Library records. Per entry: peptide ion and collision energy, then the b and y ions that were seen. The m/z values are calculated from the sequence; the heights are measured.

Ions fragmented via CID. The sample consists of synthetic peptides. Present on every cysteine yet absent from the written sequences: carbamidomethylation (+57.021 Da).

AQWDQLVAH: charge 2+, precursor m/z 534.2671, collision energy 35
mz:156.08 ab:2 y1
mz:200.10 ab:29 b2
mz:220.14 ab:1 y4++
mz:227.11 ab:6 y2
mz:284.17 ab:1 y5++
mz:326.18 ab:11 y3
mz:386.18 ab:8 b3
mz:434.72 ab:8 y7++
mz:439.27 ab:6 y4
mz:498.75 ab:6 y8++
mz:501.21 ab:4 b4
mz:567.32 ab:6 y5
mz:629.27 ab:3 b5
mz:682.35 ab:22 y6
mz:742.35 ab:8 b6
mz:841.42 ab:5 b7
mz:868.43 ab:100 y7
mz:912.46 ab:3 b8
mz:996.49 ab:1 y8

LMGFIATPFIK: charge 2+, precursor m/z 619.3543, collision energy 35
mz:245.13 ab:14 b2
mz:260.20 ab:1 y2
mz:302.15 ab:8 b3
mz:303.19 ab:1 y5++
mz:338.71 ab:1 y6++
mz:395.25 ab:1 y7++
mz:407.27 ab:1 y3
mz:449.22 ab:27 b4
mz:468.78 ab:1 y8++
mz:497.29 ab:2 y9++
mz:504.32 ab:31 y4
mz:562.31 ab:50 b5
mz:605.37 ab:40 y5
mz:633.34 ab:12 b6
mz:676.40 ab:100 y6
mz:734.39 ab:12 b7
mz:789.49 ab:79 y7
mz:831.44 ab:1 b8
mz:936.56 ab:9 y8
mz:978.51 ab:2 b9
mz:993.58 ab:96 y9
mz:1091.60 ab:10 b10
mz:1124.62 ab:3 y10

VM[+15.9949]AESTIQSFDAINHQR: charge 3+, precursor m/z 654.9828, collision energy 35
mz:220.62 ab:1 y3++
mz:247.11 ab:3 b2
mz:303.18 ab:1 y2
mz:318.15 ab:2 b3
mz:334.19 ab:1 y5++
mz:369.70 ab:1 y6++
mz:427.22 ab:1 y7++
mz:440.24 ab:1 y3
mz:447.19 ab:1 b4
mz:500.75 ab:1 y8++
mz:534.22 ab:1 b5
mz:544.27 ab:2 y9++
mz:554.28 ab:2 y4
mz:608.30 ab:3 y10++
mz:635.27 ab:1 b6
mz:664.84 ab:1 y11++
mz:667.36 ab:1 y5
mz:715.36 ab:3 y12++
mz:738.40 ab:2 y6
mz:748.35 ab:1 b7
mz:758.88 ab:16 y13++
mz:823.40 ab:15 y14++
mz:830.89 ab:1 b15++
mz:853.43 ab:2 y7
mz:858.92 ab:100 y15++
mz:876.41 ab:1 b8
mz:894.91 ab:1 b16++
mz:932.44 ab:5 y16++
mz:963.45 ab:1 b9
mz:1000.50 ab:1 y8
mz:1087.53 ab:1 y9
mz:1110.51 ab:1 b10
mz:1215.59 ab:1 y10
mz:1225.54 ab:1 b11
mz:1296.58 ab:1 b12
mz:1328.67 ab:1 y11
mz:1409.66 ab:1 b13
mz:1429.72 ab:1 y12
mz:1523.70 ab:1 b14

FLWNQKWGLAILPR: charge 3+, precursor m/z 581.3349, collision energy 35
mz:175.12 ab:2 y1
mz:193.13 ab:1 y3++
mz:249.67 ab:1 y4++
mz:261.16 ab:12 b2
mz:272.17 ab:6 y2
mz:285.19 ab:3 y5++
mz:341.73 ab:2 y6++
mz:370.24 ab:1 y7++
mz:385.26 ab:24 y3
mz:409.22 ab:3 b6++
mz:447.24 ab:8 b3
mz:498.34 ab:44 y4
mz:502.26 ab:14 b7++
mz:527.33 ab:10 y9++
mz:530.77 ab:3 b8++
mz:561.28 ab:9 b4
mz:569.38 ab:42 y5
mz:591.36 ab:4 y10++
mz:622.83 ab:28 b10++
mz:648.38 ab:24 y11++
mz:679.37 ab:18 b11++
mz:682.46 ab:4 y6
mz:689.34 ab:43 b5
mz:735.92 ab:6 b12++
mz:739.48 ab:10 y7
mz:741.42 ab:100 y12++
mz:784.44 ab:3 b13++
mz:797.96 ab:5 y13++
mz:817.44 ab:7 b6
mz:925.56 ab:3 y8
mz:1003.51 ab:2 b7
mz:1060.54 ab:3 b8
mz:1173.62 ab:2 b9
mz:1244.66 ab:1 b10

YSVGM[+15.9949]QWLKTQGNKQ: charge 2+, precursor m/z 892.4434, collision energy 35
mz:275.17 ab:2 y2
mz:350.17 ab:1 b3
mz:389.21 ab:3 y3
mz:402.22 ab:1 y7++
mz:407.19 ab:1 b4
mz:446.24 ab:8 y4
mz:458.76 ab:2 y8++
mz:554.23 ab:6 b5
mz:555.28 ab:2 b9++
mz:574.29 ab:3 y5
mz:615.83 ab:5 y10++
mz:675.34 ab:35 y6
mz:682.29 ab:5 b6
mz:689.35 ab:5 y11++
mz:698.34 ab:3 b12++
mz:717.86 ab:34 y12++
mz:755.36 ab:10 b13++
mz:767.40 ab:29 y13++
mz:803.44 ab:43 y7
mz:810.91 ab:42 y14++
mz:819.41 ab:100 b14++
mz:868.37 ab:9 b7
mz:916.52 ab:22 y8
mz:981.45 ab:14 b8
mz:1102.60 ab:21 y9
mz:1109.54 ab:12 b9
mz:1210.59 ab:9 b10
mz:1230.66 ab:8 y10
mz:1338.65 ab:18 b11
mz:1377.69 ab:2 y11
mz:1395.67 ab:5 b12
mz:1434.72 ab:3 y12
mz:1509.72 ab:11 b13
mz:1533.78 ab:1 y13
mz:1620.82 ab:1 y14
mz:1637.81 ab:6 b14

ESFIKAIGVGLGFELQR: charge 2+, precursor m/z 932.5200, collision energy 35
mz:303.18 ab:1 y2
mz:364.15 ab:7 b3
mz:416.26 ab:6 y3
mz:460.25 ab:2 y8++
mz:473.27 ab:2 b9++
mz:477.23 ab:6 b4
mz:538.30 ab:1 y10++
mz:545.30 ab:6 y4
mz:558.33 ab:1 b11++
mz:605.33 ab:5 b5
mz:630.36 ab:2 y12++
mz:660.37 ab:2 b13++
mz:676.37 ab:21 b6
mz:692.37 ab:7 y5
mz:694.41 ab:17 y13++
mz:749.39 ab:30 y6
mz:750.95 ab:14 y14++
mz:781.43 ab:2 b15++
mz:789.45 ab:29 b7
mz:824.48 ab:5 y15++
mz:845.46 ab:3 b16++
mz:846.47 ab:8 b8
mz:862.48 ab:14 y7
mz:868.00 ab:10 y16++
mz:919.50 ab:52 y8
mz:945.54 ab:8 b9
mz:1002.56 ab:5 b10
mz:1018.57 ab:19 y9
mz:1075.59 ab:100 y10
mz:1115.65 ab:10 b11
mz:1172.67 ab:4 b12
mz:1188.67 ab:45 y11
mz:1259.71 ab:56 y12
mz:1319.74 ab:3 b13
mz:1387.81 ab:16 y13
mz:1448.78 ab:7 b14
mz:1500.89 ab:1 y14
mz:1561.86 ab:2 b15
mz:1647.96 ab:1 y15
mz:1689.92 ab:4 b16
mz:1734.99 ab:1 y16

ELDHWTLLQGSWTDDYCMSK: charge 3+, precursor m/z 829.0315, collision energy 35
mz:243.13 ab:4 b2
mz:248.11 ab:1 b4++
mz:341.15 ab:2 b5++
mz:358.16 ab:3 b3
mz:365.19 ab:7 y3
mz:402.16 ab:2 y6++
mz:448.22 ab:4 b7++
mz:495.22 ab:3 b4
mz:504.76 ab:7 b8++
mz:510.19 ab:7 y8++
mz:525.22 ab:22 y4
mz:568.79 ab:19 b9++
mz:597.30 ab:11 b10++
mz:603.23 ab:12 y9++
mz:640.82 ab:13 b11++
mz:675.26 ab:10 y11++
mz:681.30 ab:11 b5
mz:688.28 ab:15 y5
mz:733.86 ab:13 b12++
mz:739.29 ab:21 y12++
mz:782.35 ab:22 b6
mz:784.38 ab:63 b13++
mz:803.31 ab:28 y6
mz:841.89 ab:1 b14++
mz:895.43 ab:31 b7
mz:918.33 ab:41 y7
mz:1008.51 ab:19 b8
mz:1019.38 ab:100 y8
mz:1060.95 ab:15 b17++
mz:1064.47 ab:7 y17++
mz:1121.98 ab:20 y18++
mz:1126.47 ab:22 b18++
mz:1136.57 ab:22 b9
mz:1169.99 ab:27 b19++
mz:1178.52 ab:3 y19++
mz:1193.59 ab:7 b10
mz:1205.46 ab:21 y9
mz:1280.63 ab:9 b11
mz:1292.49 ab:9 y10
mz:1349.51 ab:21 y11
mz:1466.71 ab:1 b12
mz:1477.57 ab:3 y12
mz:1797.81 ab:1 b15

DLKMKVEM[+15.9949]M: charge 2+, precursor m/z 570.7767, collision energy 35
mz:229.12 ab:3 b2
mz:297.09 ab:9 y2
mz:308.68 ab:1 b5++
mz:357.21 ab:4 b3
mz:358.21 ab:1 b6++
mz:392.67 ab:1 y6++
mz:426.14 ab:3 y3
mz:456.72 ab:44 y7++
mz:488.25 ab:14 b4
mz:496.25 ab:8 b8++
mz:513.26 ab:100 y8++
mz:525.20 ab:5 y4
mz:616.35 ab:5 b5
mz:653.30 ab:13 y5
mz:715.42 ab:7 b6
mz:784.34 ab:43 y6
mz:844.46 ab:10 b7
mz:912.44 ab:11 y7
mz:991.50 ab:1 b8

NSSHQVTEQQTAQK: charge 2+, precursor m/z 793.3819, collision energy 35
mz:275.17 ab:8 y2
mz:289.11 ab:1 b3
mz:346.21 ab:10 y3
mz:426.17 ab:17 b4
mz:442.20 ab:2 b8++
mz:447.26 ab:12 y4
mz:467.24 ab:1 y8++
mz:554.23 ab:33 b5
mz:570.26 ab:3 b10++
mz:575.31 ab:13 y5
mz:580.80 ab:2 y10++
mz:620.78 ab:7 b11++
mz:649.33 ab:67 y11++
mz:653.30 ab:49 b6
mz:656.30 ab:3 b12++
mz:692.84 ab:38 y12++
mz:703.37 ab:26 y6
mz:720.33 ab:11 b13++
mz:736.36 ab:33 y13++
mz:754.35 ab:14 b7
mz:832.42 ab:24 y7
mz:883.39 ab:21 b8
mz:933.46 ab:100 y8
mz:1011.45 ab:17 b9
mz:1032.53 ab:71 y9
mz:1139.51 ab:20 b10
mz:1160.59 ab:55 y10
mz:1240.56 ab:9 b11
mz:1297.65 ab:9 y11
mz:1311.59 ab:13 b12
mz:1384.68 ab:2 y12
mz:1439.65 ab:12 b13

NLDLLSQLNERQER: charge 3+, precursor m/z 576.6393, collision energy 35
mz:175.12 ab:1 y1
mz:228.13 ab:10 b2
mz:294.66 ab:1 y4++
mz:304.16 ab:1 y2
mz:343.16 ab:11 b3
mz:359.19 ab:1 y5++
mz:416.21 ab:6 y6++
mz:432.22 ab:1 y3
mz:456.25 ab:8 b4
mz:472.75 ab:5 y7++
mz:536.78 ab:10 y8++
mz:569.33 ab:5 b5
mz:580.29 ab:3 y9++
mz:588.32 ab:1 y4
mz:636.84 ab:33 y10++
mz:656.36 ab:2 b6
mz:693.38 ab:25 y11++
mz:712.88 ab:1 b12++
mz:717.36 ab:1 y5
mz:750.89 ab:100 y12++
mz:777.40 ab:1 b13++
mz:784.42 ab:1 b7
mz:807.43 ab:4 y13++
mz:831.41 ab:1 y6
mz:897.50 ab:1 b8
mz:944.49 ab:1 y7
mz:1011.55 ab:1 b9
mz:1140.59 ab:1 b10
mz:1272.67 ab:1 y10